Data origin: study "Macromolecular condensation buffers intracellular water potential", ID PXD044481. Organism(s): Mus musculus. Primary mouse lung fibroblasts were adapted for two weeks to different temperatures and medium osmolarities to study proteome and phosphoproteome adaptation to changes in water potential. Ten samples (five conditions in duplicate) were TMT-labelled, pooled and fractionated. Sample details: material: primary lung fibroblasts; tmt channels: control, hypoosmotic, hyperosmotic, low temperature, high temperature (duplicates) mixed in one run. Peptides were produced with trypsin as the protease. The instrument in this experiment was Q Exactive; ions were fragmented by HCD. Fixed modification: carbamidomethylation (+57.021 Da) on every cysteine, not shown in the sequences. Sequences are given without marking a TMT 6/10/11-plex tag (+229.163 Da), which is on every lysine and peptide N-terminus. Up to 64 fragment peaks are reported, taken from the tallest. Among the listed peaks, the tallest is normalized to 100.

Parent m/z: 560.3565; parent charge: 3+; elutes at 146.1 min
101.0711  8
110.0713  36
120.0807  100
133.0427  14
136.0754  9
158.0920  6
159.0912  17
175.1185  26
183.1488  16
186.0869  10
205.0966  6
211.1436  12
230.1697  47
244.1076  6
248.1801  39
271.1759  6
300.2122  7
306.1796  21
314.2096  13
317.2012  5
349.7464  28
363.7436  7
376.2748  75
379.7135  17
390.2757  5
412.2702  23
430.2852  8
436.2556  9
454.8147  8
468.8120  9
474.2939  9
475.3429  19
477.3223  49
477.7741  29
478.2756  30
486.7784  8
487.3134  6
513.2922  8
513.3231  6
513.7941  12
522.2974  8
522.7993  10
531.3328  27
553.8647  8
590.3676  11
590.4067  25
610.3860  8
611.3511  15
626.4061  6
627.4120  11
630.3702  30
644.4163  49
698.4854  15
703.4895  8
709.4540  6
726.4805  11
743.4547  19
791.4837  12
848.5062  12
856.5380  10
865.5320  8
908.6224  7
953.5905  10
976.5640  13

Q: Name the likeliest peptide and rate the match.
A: SLTLFGQLLTK
Probability: 0.90

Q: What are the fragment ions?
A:
101.0711,immonium Q
120.0807,immonium F
230.1697,cleaved tag
317.2012,b1
376.2748,y1
412.2702,b2-H2O
430.2852,b2
477.3223,y2
513.3231,b3-H2O
531.3328,b3
590.4067,y3
626.4061,b4-H2O
644.4163,b4
703.4895,y4
791.4837,b5
848.5062,b6
976.5640,b7
Likely co-fragmented peptide: RLAGVPLIGWVLR (3+, m/z 560.36): y1 175.1185, b4 627.4120, y5 630.3702, b5 726.4805, y6 743.4547, y7 856.5380, y8 953.5905